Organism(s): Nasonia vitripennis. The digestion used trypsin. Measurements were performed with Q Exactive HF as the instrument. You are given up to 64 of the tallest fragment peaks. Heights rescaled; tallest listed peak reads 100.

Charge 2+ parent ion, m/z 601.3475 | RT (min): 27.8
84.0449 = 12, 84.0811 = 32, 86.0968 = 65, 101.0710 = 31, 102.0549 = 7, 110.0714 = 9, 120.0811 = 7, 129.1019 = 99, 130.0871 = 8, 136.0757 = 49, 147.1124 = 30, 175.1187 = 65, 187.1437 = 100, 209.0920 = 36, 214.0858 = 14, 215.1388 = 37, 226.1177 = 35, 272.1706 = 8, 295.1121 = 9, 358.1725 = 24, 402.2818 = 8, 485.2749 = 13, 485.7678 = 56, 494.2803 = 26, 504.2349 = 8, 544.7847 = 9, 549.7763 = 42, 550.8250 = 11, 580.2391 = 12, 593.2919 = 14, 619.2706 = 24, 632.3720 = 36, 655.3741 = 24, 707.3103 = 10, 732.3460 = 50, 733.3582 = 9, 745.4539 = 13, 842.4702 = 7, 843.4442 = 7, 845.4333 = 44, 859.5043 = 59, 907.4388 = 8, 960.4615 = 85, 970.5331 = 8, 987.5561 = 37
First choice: TLQNLTEVKR
Probability: 0.99
Molecular formula: C51H92N16O17; Calculated mass: 1200.6826 Da; Explained intensity: 48%; Cleavages seen: 7 of 9; Stretches of unproven order: T6-E7, V8-K9
Annotation:
187.14 a2
175.12 y1
86.10 Imm-L/I
859.50 y7
485.77 y8-NH3^2
215.14 b2
987.56 y8
632.37 y5
84.08 Imm-K-NH3
101.07 Imm-Q
494.28 y8^2
745.45 y6
485.27 y8-H2O^2
84.04 Imm-E-H2O
550.83 y9^2
970.53 y8-NH3
402.28 y3
842.47 y7-NH3
102.05 Imm-E
Probably co-isolated: NKDILDEAER/2 at m/z 601.80, with b3 358.17, y5 619.27, y6 732.35, y7 845.43, y8 960.46